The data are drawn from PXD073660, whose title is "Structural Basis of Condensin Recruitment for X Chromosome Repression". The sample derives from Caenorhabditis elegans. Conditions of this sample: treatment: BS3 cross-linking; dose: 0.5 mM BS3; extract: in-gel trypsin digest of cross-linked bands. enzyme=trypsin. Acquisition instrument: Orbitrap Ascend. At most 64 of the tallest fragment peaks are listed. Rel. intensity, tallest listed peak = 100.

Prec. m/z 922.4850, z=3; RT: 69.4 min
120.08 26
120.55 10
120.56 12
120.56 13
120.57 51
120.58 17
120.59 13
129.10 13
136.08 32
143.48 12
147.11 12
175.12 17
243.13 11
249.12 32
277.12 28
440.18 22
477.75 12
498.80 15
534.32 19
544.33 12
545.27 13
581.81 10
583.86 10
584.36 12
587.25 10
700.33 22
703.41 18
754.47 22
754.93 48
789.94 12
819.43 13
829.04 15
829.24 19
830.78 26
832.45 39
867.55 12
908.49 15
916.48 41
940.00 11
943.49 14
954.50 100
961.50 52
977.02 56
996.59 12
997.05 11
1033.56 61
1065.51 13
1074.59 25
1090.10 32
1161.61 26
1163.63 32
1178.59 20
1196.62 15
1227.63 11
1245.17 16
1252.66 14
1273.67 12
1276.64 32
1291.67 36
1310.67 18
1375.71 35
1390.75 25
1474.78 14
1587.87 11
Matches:
1. EFYFLIHDILVVDSLEEATRIDK - very strong
Chemical formula: C128H197N29O39
Theoretical neutral mass: 2764.4323 Da
Precursor error: +0.3 ppm
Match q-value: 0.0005
Protein: Chromosome condensation protein dpy-27 (dpy-27, P48996)
Protein positions: 716-738
Protein's organism: Caenorhabditis elegans
Peak assignments:
120.08 → immonium F
129.10 → y1-H2O
136.08 → immonium Y
147.11 → y1
243.13 → int(LE)
249.12 → a2
277.12 → b2
440.18 → b3
587.25 → b4
700.33 → b5
703.41 → y6
832.45 → y7
908.49 → y16²⁺
916.48 → precursor-H2O³⁺
943.49 → y8-H2O
961.50 → y8
977.02 → y17²⁺
1033.56 → y18²⁺
1065.51 → b8
1074.59 → y9
1090.10 → y19²⁺
1161.61 → y10
1163.63 → y20²⁺
1178.59 → b9
1245.17 → y21²⁺
1252.66 → b21²⁺
1273.67 → b10-H2O
1276.64 → y11
1291.67 → b10
1375.71 → y12
1390.75 → b11
1474.78 → y13
1587.87 → y14